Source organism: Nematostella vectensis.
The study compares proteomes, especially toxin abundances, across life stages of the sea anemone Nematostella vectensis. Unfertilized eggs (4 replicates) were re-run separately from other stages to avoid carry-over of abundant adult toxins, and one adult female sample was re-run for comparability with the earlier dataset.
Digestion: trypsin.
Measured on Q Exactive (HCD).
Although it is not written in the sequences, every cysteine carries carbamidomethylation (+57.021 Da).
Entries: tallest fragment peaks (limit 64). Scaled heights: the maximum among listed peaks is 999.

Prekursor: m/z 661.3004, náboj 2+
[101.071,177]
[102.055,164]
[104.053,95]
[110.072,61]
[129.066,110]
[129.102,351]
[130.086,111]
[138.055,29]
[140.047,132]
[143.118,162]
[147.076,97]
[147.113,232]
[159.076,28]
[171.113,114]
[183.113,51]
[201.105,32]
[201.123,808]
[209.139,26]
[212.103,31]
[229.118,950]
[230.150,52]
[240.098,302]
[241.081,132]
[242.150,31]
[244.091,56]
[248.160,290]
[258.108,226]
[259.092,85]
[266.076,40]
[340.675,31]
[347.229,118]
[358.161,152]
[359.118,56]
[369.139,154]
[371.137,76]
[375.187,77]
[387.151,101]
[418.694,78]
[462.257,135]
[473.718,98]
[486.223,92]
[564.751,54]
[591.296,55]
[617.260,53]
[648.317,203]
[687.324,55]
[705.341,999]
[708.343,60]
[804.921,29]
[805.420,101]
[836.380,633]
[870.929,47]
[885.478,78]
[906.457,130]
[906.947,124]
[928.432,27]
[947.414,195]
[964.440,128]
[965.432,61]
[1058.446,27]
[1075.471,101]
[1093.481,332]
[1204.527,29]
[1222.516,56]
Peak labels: 147.113 = y1 | 248.160 = y2 | 347.229 = y3 | 462.257 = y4 | 591.296 = y5 | 648.317 = y6 | 705.341 = y7 | 836.380 = y8 | 418.694 = y8++ | 964.440 = y9 | 1093.481 = y10 | 1222.516 = y11 | 229.118 = b2 | 358.161 = b3 | 486.223 = b4 | 617.260 = b5 | 129.102 = y1-H2O | 130.086 = y1-NH3 | 230.150 = y2-H2O | 687.324 = y7-H2O | 947.414 = y9-NH3 | 473.718 = y9-H2O++ | 1075.471 = y10-H2O | 201.123 = a2 | 240.098 = int EQ-H2O | 241.081 = int EE-H2O | 244.091 = int GGE | 258.108 = int EQ | 259.092 = int EE | 359.118 = int GGED | 369.139 = int EEQ-H2O | 387.151 = int EEQ | 101.071 = imm. Q | 102.055 = imm. E | 104.053 = imm. M
Putative IDs:
* VEEQMGGEDVTK (99%)
PTMs: none
Molecular formula: C53H88N14O23S
Cleavages seen: 11 of 11
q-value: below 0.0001
From protein: Phosphomannomutase (NEMVEDRAFT_v1g159761, A7RKH5)
Measured neutral mass: 1320.586 Da
Residues the ladder does not order: none